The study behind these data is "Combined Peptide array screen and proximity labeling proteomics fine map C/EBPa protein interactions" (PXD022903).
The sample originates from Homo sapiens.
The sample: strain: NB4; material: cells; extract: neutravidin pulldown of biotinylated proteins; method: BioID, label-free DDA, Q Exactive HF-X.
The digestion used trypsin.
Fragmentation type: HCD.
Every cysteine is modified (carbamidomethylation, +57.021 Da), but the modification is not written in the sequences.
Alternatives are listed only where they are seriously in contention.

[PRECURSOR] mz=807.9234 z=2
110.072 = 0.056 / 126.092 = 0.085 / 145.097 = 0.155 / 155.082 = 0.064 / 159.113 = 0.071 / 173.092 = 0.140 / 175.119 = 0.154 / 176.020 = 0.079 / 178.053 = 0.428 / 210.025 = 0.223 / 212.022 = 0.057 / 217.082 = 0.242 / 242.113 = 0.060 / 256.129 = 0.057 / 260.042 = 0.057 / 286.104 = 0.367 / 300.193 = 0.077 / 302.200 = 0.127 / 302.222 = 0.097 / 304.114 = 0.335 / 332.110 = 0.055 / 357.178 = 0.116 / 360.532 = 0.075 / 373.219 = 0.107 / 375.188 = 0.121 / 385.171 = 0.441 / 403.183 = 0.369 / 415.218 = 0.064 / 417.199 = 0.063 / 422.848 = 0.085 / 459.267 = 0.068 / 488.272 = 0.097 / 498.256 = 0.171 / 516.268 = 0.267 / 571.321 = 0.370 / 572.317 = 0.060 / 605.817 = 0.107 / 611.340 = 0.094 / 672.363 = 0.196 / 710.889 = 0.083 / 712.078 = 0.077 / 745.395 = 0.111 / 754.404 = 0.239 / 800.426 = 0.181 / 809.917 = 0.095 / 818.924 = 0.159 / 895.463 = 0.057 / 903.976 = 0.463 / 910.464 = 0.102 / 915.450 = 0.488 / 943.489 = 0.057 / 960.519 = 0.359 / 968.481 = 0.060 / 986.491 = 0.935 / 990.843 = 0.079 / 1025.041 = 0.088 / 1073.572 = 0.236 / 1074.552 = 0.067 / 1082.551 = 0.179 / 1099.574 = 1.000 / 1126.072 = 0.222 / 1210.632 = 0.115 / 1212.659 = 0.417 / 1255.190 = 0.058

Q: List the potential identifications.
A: TDSVIIADQTPTPTR (confidence 99%)

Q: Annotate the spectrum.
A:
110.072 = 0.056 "?" / 126.092 = 0.085 "?" / 145.097 = 0.155 "?" / 155.082 = 0.064 "?" / 159.113 = 0.071 "?" / 173.092 = 0.140 "?" / 175.119 = 0.154 "y1" / 176.020 = 0.079 "?" / 178.053 = 0.428 "?" / 210.025 = 0.223 "?" / 212.022 = 0.057 "?" / 217.082 = 0.242 "b2" / 242.113 = 0.060 "?" / 256.129 = 0.057 "?" / 260.042 = 0.057 "?" / 286.104 = 0.367 "b3-H2O" / 300.193 = 0.077 "internal SVI" / 302.200 = 0.127 "?" / 302.222 = 0.097 "?" / 304.114 = 0.335 "b3" / 332.110 = 0.055 "?" / 357.178 = 0.116 "?" / 360.532 = 0.075 "?" / 373.219 = 0.107 "y3" / 375.188 = 0.121 "a4" / 385.171 = 0.441 "b4-H2O" / 403.183 = 0.369 "b4" / 415.218 = 0.064 "internal DSVI" / 417.199 = 0.063 "?" / 422.848 = 0.085 "?" / 459.267 = 0.068 "?" / 488.272 = 0.097 "a5" / 498.256 = 0.171 "b5-H2O" / 516.268 = 0.267 "b5" / 571.321 = 0.370 "y5" / 572.317 = 0.060 "?" / 605.817 = 0.107 "?" / 611.340 = 0.094 "b6-H2O" / 672.363 = 0.196 "y6" / 710.889 = 0.083 "?" / 712.078 = 0.077 "?" / 745.395 = 0.111 "?" / 754.404 = 0.239 "?" / 800.426 = 0.181 "y7" / 809.917 = 0.095 "?" / 818.924 = 0.159 "?" / 895.463 = 0.057 "?" / 903.976 = 0.463 "?" / 910.464 = 0.102 "?" / 915.450 = 0.488 "y8" / 943.489 = 0.057 "?" / 960.519 = 0.359 "?" / 968.481 = 0.060 "y9-H2O" / 986.491 = 0.935 "y9" / 990.843 = 0.079 "?" / 1025.041 = 0.088 "?" / 1073.572 = 0.236 "?" / 1074.552 = 0.067 "?" / 1082.551 = 0.179 "y10-NH3" / 1099.574 = 1.000 "y10" / 1126.072 = 0.222 "?" / 1210.632 = 0.115 "?" / 1212.659 = 0.417 "y11" / 1255.190 = 0.058 "?"

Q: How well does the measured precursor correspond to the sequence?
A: Calculation gives m/z 807.9203, hence an error of +3.8 ppm.